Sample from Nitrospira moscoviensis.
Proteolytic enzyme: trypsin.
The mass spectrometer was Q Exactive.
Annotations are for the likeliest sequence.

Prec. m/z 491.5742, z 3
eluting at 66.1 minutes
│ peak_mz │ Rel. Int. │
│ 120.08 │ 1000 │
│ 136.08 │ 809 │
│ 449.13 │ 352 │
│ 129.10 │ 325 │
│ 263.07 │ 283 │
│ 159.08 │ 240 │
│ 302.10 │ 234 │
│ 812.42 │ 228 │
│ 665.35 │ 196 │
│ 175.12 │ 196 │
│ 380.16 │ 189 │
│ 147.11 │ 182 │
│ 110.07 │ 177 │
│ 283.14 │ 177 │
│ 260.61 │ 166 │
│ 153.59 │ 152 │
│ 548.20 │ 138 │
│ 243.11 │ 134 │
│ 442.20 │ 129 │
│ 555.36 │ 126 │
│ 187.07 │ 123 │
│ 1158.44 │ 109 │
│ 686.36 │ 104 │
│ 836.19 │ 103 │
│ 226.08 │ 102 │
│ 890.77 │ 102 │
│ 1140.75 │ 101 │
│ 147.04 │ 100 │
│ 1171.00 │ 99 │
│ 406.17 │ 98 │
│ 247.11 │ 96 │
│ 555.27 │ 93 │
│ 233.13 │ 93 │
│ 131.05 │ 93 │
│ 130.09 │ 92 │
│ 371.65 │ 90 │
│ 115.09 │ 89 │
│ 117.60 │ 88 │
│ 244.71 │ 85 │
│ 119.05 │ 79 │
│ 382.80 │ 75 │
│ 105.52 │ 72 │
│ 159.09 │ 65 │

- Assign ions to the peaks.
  {"120.08": "Imm-F", "129.10": "y1-H2O", "130.09": "y1-NH3", "136.08": "Imm-Y", "147.11": "y1", "159.08": "a2", "187.07": "b2", "243.11": "int(NQ)", "247.11": "int(M[Oxidation]V)", "263.07": "int(DM[Oxidation])", "302.10": "b3", "406.17": "int(YNQ)", "449.13": "b4", "548.20": "b5", "665.35": "y5", "812.42": "y6"}

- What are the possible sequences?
  DADM[Oxidation]VIFYNQIK (0.99)